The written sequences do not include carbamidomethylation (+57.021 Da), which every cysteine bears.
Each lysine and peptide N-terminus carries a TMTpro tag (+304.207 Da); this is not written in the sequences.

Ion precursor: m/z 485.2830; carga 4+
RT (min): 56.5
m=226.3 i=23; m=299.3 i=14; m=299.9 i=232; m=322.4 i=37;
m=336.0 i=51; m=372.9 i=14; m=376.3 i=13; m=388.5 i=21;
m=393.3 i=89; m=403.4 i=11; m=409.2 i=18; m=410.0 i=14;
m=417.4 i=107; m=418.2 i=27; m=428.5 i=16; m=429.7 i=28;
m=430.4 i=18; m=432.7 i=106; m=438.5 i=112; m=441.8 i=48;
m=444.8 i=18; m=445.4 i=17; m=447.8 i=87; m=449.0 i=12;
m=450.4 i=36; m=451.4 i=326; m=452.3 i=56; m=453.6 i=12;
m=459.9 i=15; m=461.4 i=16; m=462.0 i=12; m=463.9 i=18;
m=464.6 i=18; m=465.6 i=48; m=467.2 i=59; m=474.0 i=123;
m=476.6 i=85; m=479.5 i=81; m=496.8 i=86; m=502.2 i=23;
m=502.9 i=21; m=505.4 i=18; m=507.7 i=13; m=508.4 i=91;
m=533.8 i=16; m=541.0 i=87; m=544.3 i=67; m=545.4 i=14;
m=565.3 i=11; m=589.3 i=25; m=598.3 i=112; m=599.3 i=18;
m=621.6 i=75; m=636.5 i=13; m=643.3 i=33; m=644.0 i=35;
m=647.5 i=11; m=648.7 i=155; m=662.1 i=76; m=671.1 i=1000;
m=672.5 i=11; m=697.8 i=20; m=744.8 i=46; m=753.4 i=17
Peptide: APAVTQHAPYFK (0.99)
Formula: C79[13C]14H142N18[15N]4O22
Precursor mass error: +0.5 ppm
Cleavages seen: 5 of 11
From protein: Thioredoxin-dependent peroxide reductase, mitochondrial (PRDX3, P30048)
Species: Homo sapiens
Measured neutral mass: 1937.103 Da
Cleavage: one end was not made by the enzyme
Fragment ions: 451.4 is y1, 226.3 is y1^2, 299.9 is y2^2, 648.7 is y8^2, 432.7 is y8^3, 697.8 is y9^2, 544.3 is b3, 643.3 is b4, 541.0 is b8^2, 671.1 is b10^2, 598.3 is y2 or y7^2, 452.3 is y1 M+1, 545.4 is b3 M+1

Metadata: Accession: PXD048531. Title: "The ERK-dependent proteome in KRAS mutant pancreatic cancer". The sample originates from Homo sapiens. Sample details: material: cultured cells; health: pancreatic ductal adenocarcinoma (KRAS mutant); extract: total peptides (global proteome); multiplexed conditions: SCH772984 1 uM vs vehicle (DMSO), 1 h and 24 h; fraction: 16. Peptides were generated by digestion with trypsin. The spectra come from Orbitrap Fusion Lumos, and fragmentation was by CID. Fragment m/z values are accurate only to about 0.5.